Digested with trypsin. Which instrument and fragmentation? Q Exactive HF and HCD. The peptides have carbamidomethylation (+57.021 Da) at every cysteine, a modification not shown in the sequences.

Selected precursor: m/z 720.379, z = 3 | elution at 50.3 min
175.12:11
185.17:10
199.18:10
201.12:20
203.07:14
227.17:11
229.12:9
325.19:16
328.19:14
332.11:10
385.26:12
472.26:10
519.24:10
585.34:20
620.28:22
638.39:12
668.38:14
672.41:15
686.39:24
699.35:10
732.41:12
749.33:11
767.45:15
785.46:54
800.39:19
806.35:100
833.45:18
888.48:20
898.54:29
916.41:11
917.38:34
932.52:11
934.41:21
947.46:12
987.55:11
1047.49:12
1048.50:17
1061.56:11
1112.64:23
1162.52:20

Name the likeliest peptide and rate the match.
FPNITIVIVDLQGETNEEK, probability 99%

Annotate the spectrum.
201.12  int DL-CO
229.12  int DL
325.19  int PNI
328.19  int IVD
472.26  b4+
519.24  y4+
620.28  y5+
638.39  int PNITIV
668.38  b6-H2O+
686.39  b6+
749.33  y6+
767.45  b7-H2O+
785.46  b7+
806.35  y7+
898.54  b8+
916.41  y8-H2O+
917.38  y8-NH3+
934.41  y8+
1047.49  y9+
1112.64  b10+
1162.52  y10+

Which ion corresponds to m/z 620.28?
It is y5+ at m/z 620.28: the last 5 residues (TNEEK), charge 1+.